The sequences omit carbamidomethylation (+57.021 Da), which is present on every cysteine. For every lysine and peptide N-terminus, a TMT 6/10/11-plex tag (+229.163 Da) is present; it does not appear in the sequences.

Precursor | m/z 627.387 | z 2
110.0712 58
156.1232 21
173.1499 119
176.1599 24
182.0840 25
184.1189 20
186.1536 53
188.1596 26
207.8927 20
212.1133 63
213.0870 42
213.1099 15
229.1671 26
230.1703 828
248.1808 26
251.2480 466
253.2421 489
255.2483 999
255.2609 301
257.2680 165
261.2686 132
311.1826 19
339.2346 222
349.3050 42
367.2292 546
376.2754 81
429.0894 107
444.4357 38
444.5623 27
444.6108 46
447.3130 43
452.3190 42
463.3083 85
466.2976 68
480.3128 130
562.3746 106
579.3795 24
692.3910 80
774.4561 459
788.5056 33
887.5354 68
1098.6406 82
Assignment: HLPDVSK, highly likely, 95%
PTMs: only the fixed ones
Explained intensity: 43%
Backbone bonds with an ion: 5 of 6
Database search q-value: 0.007
Source protein: Glycine N-methyltransferase (A0A3Q2CRK8)
Location: 234-240
Measured neutral mass: 1252.759 Da
Order not shown by the fragments: P3-D4
Ion assignments:
Imm-H 110.07
tag ion 230.17
a1 339.23
b1 367.23
y1 376.28
a2 452.32
y2 463.31
b2 480.31
y3 562.37
b4 692.39
y5 774.46
y6 887.54

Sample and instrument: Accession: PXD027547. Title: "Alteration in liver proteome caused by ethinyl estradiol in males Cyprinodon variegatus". Sample from Cyprinodon variegatus. Cleaved with trypsin. Instrument used: LTQ Orbitrap Elite.